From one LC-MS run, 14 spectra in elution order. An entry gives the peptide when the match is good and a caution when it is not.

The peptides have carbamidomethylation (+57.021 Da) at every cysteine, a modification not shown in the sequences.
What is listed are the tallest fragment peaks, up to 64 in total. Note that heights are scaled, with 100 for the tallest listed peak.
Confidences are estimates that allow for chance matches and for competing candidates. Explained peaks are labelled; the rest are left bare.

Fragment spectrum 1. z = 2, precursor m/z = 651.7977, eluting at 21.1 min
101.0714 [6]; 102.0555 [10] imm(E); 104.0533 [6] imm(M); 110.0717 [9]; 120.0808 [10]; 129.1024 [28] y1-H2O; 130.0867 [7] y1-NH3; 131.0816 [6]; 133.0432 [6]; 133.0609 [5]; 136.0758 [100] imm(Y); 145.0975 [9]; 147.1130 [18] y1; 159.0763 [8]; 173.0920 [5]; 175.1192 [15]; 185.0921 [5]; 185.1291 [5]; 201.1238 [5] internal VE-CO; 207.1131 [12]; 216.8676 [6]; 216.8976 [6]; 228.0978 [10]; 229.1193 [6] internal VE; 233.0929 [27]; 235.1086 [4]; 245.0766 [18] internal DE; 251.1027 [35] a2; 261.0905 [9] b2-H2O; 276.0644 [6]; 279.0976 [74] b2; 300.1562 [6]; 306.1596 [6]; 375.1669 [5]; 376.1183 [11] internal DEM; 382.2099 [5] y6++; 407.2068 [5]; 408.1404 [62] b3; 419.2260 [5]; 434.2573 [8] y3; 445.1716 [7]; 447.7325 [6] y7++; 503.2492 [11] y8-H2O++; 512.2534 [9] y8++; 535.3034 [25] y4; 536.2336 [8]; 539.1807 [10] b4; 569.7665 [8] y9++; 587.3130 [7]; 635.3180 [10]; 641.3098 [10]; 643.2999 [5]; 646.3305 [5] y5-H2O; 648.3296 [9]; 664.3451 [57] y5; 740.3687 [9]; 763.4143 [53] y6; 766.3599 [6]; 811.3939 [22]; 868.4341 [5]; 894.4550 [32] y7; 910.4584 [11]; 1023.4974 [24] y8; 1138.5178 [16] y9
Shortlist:
* YDEMVETMRK as its M+1 isotope (99%)
Modifications: none
Elemental formula: C54H88N14O19S2
Bond coverage: 8 of 9
Organism: Giardia duodenalis
Residues whose order the peaks leave open: M8-R9

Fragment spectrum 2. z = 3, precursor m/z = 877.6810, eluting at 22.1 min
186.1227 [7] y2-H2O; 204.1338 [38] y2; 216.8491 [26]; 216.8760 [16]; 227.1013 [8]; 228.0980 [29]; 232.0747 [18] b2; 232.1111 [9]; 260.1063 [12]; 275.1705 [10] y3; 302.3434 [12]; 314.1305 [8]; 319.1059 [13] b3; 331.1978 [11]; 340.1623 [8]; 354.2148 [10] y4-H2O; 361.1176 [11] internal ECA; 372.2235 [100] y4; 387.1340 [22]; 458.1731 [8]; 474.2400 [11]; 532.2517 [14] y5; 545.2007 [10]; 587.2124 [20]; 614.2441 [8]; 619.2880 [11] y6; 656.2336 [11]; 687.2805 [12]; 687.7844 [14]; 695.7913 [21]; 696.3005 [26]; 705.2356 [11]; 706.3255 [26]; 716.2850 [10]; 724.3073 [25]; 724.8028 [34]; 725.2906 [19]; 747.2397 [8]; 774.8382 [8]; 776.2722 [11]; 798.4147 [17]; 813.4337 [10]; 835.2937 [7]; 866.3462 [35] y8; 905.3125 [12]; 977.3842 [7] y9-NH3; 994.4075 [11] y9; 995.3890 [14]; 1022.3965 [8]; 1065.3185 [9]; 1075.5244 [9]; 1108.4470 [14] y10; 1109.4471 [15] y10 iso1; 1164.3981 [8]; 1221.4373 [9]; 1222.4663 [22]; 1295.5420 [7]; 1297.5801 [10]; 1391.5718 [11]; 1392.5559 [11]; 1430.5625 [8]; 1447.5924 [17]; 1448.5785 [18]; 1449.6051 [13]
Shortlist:
* ACSSECAECVGPTNNQCSSCPAGK (90%)
Modifications: only the fixed ones
Elemental formula: C98H159N33O42S5
Bond coverage: 10 of 23
Residues whose order the peaks leave open: A1-C2, S4-N14, C17-S18, G23-K24

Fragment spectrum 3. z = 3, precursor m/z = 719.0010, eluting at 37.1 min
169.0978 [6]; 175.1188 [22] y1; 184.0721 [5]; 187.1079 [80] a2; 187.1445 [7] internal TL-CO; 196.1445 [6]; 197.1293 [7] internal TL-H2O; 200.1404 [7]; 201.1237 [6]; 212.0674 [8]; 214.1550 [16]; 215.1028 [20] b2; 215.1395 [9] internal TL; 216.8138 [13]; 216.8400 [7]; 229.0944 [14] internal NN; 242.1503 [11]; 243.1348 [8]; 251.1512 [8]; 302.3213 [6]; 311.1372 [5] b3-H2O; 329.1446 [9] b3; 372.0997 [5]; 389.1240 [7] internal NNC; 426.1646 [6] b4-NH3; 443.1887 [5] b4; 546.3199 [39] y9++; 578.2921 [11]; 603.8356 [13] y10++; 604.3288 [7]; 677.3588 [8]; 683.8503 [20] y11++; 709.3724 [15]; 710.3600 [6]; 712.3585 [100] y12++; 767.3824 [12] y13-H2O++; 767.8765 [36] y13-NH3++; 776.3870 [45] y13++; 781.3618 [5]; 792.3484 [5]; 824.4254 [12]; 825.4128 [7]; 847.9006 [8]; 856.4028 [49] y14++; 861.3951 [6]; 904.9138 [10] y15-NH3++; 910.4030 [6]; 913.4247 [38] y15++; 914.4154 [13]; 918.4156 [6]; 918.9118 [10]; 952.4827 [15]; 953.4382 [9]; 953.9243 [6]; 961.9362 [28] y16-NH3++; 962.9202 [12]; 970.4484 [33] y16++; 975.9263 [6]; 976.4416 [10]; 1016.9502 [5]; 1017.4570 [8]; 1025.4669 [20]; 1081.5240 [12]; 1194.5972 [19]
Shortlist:
* DVNNCQGCDTAFTLLNRR as its M+1 isotope (99%)
Modifications: only the fixed ones
Elemental formula: C86H140N30O31S2
Bond coverage: 9 of 17
Residues whose order the peaks leave open: D1-V2, T10-R17

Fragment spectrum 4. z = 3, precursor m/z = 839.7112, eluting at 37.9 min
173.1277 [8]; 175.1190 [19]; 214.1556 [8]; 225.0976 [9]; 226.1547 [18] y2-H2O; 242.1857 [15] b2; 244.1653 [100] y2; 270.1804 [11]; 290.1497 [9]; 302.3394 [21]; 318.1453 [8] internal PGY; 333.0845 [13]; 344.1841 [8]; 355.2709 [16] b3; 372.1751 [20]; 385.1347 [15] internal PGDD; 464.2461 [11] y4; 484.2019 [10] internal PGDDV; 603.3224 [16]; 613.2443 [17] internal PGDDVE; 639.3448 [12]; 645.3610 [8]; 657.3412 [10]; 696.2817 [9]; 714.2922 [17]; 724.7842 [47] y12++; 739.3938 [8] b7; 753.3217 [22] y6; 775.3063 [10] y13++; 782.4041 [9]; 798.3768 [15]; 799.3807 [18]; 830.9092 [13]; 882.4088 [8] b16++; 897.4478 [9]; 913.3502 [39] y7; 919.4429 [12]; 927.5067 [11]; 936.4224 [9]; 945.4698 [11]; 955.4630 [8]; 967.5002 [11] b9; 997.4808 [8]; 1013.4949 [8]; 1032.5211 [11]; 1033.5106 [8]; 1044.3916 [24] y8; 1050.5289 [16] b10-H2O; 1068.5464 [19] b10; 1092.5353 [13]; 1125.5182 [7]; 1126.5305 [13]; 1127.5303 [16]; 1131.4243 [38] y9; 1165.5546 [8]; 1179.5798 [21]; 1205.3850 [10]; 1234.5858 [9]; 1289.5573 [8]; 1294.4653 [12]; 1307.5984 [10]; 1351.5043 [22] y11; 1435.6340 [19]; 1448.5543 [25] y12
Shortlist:
* LKLPGDDVETPGYSMCCEGYPK as its M+1 isotope (99%)
Modifications: only the fixed ones
Elemental formula: C108H166N26O37S3
Bond coverage: 12 of 21
Residues whose order the peaks leave open: L1-K2, P4-D7, V8-E9, G12-Y13, C17-E18, G19-Y20, P21-K22

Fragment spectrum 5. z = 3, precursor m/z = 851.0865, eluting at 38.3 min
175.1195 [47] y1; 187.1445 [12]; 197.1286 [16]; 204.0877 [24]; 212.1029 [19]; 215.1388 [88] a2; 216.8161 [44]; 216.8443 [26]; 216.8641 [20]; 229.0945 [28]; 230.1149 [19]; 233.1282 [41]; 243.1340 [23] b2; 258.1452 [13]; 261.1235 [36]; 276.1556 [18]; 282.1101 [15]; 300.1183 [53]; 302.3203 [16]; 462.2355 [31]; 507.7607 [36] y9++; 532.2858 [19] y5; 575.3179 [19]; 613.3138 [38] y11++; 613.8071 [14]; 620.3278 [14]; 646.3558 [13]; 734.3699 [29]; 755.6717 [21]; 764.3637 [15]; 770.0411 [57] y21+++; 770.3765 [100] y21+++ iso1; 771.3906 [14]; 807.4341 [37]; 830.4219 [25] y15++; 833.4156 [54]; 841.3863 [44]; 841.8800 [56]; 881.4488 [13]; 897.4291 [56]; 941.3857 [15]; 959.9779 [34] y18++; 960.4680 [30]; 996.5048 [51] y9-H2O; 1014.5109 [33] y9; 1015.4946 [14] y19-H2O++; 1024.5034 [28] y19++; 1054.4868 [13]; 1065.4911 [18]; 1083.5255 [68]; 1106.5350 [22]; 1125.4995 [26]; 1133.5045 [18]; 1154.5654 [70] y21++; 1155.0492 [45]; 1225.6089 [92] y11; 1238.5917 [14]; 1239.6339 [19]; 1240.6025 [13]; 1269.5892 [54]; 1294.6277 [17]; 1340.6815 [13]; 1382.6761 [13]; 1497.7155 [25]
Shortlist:
* EIPYEGTTPHSIPNPFTHAQGTR as its M+1 isotope (90%)
Modifications: none
Elemental formula: C113H168N32O36
Bond coverage: 8 of 22
Residues whose order the peaks leave open: E1-I2, P3-Y4, G6-T8, P9-I12, P13-N14, P15-H18, A19-T22

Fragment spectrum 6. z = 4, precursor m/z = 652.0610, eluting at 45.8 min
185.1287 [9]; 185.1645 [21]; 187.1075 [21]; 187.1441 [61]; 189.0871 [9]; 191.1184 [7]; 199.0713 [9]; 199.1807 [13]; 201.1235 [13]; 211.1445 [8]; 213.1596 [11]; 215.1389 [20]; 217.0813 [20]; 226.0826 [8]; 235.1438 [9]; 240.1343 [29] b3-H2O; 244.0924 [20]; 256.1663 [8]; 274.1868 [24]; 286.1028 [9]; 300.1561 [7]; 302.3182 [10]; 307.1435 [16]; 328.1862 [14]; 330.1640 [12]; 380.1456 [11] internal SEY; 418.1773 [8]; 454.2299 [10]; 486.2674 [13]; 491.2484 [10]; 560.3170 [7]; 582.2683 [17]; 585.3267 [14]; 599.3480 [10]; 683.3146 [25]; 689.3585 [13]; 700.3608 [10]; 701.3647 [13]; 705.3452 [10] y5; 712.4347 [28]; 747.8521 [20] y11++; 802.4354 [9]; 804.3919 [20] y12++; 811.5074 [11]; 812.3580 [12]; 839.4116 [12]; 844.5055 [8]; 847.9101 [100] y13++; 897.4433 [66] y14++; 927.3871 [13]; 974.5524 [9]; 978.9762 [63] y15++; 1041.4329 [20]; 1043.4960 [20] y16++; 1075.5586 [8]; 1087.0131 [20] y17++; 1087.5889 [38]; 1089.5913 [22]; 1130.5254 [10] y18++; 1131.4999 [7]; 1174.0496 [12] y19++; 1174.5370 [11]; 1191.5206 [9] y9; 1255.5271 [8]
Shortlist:
* ASVSSSEYVSLFRPEMEHYVMR as its M+1 isotope (99%)
Modifications: none
Elemental formula: C114H174N30O36S2
Bond coverage: 11 of 21
Residues whose order the peaks leave open: A1-V3, F12-R13, P14-E17, H18-R22

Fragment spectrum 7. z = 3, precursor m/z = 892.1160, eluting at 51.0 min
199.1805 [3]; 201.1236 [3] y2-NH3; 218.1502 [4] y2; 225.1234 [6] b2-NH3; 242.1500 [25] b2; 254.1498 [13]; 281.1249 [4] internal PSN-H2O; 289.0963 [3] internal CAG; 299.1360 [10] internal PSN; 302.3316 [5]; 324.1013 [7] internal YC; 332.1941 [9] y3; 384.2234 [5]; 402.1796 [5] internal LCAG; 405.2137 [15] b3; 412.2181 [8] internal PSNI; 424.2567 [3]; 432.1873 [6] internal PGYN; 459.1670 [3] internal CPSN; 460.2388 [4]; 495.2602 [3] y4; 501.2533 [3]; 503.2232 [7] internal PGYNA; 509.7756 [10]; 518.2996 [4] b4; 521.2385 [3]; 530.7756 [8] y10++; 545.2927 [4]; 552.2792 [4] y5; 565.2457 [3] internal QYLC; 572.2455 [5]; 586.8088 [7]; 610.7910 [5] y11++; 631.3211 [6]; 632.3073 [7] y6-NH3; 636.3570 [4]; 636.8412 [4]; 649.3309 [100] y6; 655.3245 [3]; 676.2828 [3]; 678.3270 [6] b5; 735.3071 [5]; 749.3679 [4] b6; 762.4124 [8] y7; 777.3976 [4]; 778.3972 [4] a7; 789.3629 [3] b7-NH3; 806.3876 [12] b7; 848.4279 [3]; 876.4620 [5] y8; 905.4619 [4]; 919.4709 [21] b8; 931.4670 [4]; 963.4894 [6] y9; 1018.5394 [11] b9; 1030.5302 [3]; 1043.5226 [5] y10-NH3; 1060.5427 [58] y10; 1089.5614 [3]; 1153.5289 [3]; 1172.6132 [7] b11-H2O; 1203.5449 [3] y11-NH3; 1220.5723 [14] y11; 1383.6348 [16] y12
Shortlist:
* IQYLCAGLVATVYCPSNIPGYNAK as its M+2 isotope (99%)
Modifications: only the fixed ones
Elemental formula: C120H186N30O35S2
Bond coverage: 19 of 23
Residues whose order the peaks leave open: I1-Q2, A10-V12, A23-K24

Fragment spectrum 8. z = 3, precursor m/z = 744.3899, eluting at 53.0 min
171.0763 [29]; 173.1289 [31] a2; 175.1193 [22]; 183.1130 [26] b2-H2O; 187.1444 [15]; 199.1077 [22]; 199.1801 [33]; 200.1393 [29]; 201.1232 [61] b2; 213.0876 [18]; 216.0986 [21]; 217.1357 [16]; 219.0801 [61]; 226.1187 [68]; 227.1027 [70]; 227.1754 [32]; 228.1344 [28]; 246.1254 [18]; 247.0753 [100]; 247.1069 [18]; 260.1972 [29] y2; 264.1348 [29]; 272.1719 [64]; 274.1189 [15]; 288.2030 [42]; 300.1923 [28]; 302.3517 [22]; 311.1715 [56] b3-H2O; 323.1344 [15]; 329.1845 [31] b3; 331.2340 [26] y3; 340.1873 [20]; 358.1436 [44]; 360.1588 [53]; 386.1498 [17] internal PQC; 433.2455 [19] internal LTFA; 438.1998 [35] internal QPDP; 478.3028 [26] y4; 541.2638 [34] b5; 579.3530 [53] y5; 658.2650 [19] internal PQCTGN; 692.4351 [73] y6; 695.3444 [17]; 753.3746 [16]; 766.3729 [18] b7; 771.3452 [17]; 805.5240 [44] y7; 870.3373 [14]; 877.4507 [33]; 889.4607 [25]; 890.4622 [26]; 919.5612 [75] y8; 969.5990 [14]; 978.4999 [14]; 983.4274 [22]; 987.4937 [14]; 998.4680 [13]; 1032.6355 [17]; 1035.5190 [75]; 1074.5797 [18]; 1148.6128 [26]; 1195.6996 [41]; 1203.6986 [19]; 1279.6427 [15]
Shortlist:
* LSQPDPQCTGNLNLLTFAIK as its M+1 isotope (99%)
Modifications: only the fixed ones
Elemental formula: C98H160N26O31S
Bond coverage: 11 of 19
Organism: Giardia duodenalis
Residues whose order the peaks leave open: L1-S2, P4-D5, P6-Q7, C8-L12, I19-K20

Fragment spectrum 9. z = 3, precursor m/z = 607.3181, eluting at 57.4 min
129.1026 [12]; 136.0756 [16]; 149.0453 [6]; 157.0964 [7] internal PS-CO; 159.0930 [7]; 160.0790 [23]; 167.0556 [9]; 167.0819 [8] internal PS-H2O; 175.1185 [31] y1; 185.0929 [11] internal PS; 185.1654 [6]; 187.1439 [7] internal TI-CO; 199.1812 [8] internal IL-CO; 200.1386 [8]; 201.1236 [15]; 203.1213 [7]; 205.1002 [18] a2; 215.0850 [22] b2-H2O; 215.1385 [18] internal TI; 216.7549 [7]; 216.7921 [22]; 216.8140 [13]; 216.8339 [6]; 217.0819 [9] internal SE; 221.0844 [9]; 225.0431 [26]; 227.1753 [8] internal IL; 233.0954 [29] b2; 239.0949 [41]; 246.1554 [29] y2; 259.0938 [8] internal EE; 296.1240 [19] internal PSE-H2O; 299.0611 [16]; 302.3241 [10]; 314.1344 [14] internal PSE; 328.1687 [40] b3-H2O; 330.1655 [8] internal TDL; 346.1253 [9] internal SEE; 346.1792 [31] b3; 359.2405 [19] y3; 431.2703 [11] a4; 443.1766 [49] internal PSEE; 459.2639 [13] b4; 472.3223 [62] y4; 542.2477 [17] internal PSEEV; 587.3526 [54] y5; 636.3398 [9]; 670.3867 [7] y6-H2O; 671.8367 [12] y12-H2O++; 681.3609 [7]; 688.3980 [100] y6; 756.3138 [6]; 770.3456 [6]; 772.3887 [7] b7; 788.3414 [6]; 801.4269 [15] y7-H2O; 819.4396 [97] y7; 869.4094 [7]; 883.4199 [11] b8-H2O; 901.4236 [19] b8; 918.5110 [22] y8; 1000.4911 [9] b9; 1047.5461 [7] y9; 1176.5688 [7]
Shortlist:
* MTILPSEEVMTDLLAR as its M+1 isotope (99%)
Modifications: none
Elemental formula: C78H135N19O26S2
Bond coverage: 12 of 15
Organism: Giardia duodenalis
Residues whose order the peaks leave open: M1-T2, P5-E7

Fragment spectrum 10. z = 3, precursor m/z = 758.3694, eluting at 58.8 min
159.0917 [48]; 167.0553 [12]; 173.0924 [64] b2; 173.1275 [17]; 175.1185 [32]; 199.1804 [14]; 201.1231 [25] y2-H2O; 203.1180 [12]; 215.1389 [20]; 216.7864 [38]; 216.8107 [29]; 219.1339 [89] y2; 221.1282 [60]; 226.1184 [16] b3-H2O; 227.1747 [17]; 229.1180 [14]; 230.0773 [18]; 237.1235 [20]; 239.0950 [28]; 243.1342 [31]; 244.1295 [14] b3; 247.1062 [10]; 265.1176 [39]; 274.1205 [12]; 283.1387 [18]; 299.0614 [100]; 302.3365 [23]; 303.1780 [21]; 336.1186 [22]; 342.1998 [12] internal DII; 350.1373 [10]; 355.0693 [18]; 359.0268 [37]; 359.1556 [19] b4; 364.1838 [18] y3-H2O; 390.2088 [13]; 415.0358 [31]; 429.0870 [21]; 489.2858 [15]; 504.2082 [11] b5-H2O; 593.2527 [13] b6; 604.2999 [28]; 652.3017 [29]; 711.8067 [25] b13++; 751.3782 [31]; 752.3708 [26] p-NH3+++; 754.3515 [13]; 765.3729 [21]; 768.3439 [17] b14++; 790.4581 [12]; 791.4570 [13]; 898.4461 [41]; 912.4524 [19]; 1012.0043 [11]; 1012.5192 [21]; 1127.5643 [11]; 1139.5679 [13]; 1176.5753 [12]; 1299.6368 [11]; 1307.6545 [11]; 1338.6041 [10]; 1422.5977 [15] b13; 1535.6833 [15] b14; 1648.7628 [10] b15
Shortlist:
* TAADYANSEDLRDIILEYTV as its M+1 isotope (90%)
Modifications: none
Elemental formula: C99H154N24O37
Bond coverage: 8 of 19
Residues whose order the peaks leave open: T1-A2, Y5-A6, N7-D13, L16-Y18, T19-V20

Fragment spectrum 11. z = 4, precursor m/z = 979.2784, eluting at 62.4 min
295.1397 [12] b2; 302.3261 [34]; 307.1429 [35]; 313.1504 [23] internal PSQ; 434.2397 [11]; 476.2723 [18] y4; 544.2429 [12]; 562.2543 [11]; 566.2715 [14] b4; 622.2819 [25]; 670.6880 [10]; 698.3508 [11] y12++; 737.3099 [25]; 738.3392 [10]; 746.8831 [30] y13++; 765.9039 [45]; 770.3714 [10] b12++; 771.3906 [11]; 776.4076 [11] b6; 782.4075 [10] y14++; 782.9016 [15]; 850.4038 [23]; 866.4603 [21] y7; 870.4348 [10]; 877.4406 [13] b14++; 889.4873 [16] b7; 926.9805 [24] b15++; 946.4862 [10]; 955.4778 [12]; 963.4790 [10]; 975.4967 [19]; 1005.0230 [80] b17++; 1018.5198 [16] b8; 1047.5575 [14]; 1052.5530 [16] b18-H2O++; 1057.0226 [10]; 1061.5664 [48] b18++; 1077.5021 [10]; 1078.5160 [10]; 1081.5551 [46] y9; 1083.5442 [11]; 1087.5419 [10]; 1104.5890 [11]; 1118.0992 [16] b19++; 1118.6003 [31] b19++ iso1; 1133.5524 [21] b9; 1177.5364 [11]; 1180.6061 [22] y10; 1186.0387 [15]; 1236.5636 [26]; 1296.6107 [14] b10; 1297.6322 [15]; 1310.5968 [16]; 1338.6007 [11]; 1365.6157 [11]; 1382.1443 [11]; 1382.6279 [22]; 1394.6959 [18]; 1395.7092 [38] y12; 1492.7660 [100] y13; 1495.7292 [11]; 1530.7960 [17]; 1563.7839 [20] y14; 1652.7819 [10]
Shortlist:
* FFRDPLLEDYKDITVVGIIIAPSQVSQYQVDTLK as its M+3 isotope (99%)
Modifications: none
Elemental formula: C181H284N42O54
Bond coverage: 20 of 33
Organism: Giardia duodenalis
Residues whose order the peaks leave open: R3-D4, P5-L6, K11-D12, I13-T14, V16-G17, S23-Q24, S26-Q27, Y28-V30, D31-K34

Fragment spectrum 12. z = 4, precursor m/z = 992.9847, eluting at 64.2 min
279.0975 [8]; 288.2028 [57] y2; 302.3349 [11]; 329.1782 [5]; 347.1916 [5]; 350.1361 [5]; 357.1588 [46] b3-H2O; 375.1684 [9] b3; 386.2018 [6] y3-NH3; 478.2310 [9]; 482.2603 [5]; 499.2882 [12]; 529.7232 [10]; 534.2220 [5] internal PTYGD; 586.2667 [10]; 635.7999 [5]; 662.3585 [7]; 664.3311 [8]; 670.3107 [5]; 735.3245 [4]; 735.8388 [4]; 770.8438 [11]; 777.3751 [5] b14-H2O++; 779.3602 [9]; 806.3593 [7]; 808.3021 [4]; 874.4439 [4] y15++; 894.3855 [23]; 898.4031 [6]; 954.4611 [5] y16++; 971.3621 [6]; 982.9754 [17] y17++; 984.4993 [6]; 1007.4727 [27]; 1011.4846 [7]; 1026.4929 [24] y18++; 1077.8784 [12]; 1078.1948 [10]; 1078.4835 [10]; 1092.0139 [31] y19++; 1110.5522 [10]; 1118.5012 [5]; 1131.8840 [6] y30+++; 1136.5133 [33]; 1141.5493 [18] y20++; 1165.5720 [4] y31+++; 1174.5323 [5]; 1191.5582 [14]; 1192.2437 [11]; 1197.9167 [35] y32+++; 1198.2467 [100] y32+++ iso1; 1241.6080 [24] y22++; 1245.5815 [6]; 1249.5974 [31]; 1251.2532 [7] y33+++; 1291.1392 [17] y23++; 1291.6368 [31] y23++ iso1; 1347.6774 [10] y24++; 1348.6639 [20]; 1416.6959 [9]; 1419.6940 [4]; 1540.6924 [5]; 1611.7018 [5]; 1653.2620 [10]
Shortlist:
* LTCPTYGDLNHLVSLVMSGCTSCLRFPGQLNADLR as its M+3 isotope (80%)
* LTCPTYGDLN(deam)HLVSLVMSGCTSCLRFPGQLNADLR as its M+2 isotope (10%)
A deamidated peptide is hard to tell from a heavier isotope of the unmodified one.
Organism: Giardia duodenalis

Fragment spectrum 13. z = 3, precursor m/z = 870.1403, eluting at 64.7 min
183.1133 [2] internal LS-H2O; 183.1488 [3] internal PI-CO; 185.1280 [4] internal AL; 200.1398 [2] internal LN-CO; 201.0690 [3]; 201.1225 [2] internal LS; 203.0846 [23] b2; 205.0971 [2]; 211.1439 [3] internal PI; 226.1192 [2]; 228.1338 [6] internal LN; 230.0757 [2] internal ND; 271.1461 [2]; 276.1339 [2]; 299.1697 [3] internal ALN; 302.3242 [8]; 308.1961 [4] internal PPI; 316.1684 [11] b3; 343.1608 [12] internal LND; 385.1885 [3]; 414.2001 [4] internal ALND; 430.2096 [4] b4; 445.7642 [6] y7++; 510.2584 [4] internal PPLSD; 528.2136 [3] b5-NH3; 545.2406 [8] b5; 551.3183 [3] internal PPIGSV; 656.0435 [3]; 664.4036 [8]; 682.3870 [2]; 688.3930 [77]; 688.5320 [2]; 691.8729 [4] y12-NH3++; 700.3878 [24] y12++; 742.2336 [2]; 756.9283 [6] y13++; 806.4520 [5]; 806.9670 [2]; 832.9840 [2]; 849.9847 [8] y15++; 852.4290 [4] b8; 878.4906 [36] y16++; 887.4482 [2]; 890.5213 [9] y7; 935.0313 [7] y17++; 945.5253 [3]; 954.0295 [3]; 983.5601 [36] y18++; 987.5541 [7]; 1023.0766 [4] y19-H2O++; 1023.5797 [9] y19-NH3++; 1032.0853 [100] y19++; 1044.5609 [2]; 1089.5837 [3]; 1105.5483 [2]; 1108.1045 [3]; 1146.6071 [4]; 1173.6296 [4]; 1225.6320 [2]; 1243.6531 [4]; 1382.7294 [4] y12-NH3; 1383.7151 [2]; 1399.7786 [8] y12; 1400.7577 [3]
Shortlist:
* MALNDPPIGSVIPPLSDLGEIFRR as its M+1 isotope (99%)
Modifications: none
Elemental formula: C117H191N31O34S
Bond coverage: 11 of 23
Residues whose order the peaks leave open: M1-A2, S10-V11, P13-D17, L18-R24

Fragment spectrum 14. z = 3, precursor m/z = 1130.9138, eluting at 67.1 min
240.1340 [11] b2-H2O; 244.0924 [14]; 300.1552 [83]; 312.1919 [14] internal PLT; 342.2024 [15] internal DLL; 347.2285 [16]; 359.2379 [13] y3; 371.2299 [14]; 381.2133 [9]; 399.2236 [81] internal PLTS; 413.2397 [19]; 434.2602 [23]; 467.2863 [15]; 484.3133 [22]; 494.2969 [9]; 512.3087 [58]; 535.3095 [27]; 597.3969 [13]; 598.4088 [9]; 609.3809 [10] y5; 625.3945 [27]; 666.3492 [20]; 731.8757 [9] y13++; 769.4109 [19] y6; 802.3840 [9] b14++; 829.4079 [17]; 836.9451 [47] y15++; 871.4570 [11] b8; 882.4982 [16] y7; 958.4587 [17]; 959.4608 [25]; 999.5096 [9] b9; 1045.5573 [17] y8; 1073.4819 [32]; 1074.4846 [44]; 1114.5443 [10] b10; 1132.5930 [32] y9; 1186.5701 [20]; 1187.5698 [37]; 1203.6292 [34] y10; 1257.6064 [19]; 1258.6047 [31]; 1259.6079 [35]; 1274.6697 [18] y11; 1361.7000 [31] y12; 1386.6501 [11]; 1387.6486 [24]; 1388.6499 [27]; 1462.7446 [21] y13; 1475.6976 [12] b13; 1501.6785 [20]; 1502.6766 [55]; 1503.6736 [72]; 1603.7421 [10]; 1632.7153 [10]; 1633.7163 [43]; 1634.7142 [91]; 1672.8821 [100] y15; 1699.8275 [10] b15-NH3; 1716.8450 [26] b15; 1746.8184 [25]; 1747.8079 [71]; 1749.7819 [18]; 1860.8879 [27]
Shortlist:
* EKTGNDLLQDFVDQIPLTSAASYLCHLAIR as its M+2 isotope (99%)
Modifications: only the fixed ones
Elemental formula: C149H238N40O48S
Bond coverage: 16 of 29
Residues whose order the peaks leave open: E1-L8, F11-D13, P16-L17, H26-L27, A28-R30

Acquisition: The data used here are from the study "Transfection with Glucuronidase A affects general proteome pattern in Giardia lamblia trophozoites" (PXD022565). Sample source (organism): Giardia duodenalis assemblage B. The study tests how stable transfection with a plasmid expressing a foreign gene (E. coli glucuronidase A, GusA, with a puromycin resistance marker) changes the whole proteome of Giardia lamblia WBC6 trophozoites. Untransfected and GusA-transfected trophozoites were compared by label-free shotgun proteomics with three biological replicates each and three repeat injections. Sample conditions: strain: WBC6; material: trophozoites; genotype: wild type (untransfected); medium: modified TYI-S-33. Proteolysis was carried out with trypsin. The measurements used Q Exactive HF as the mass spectrometer and HCD for fragmentation.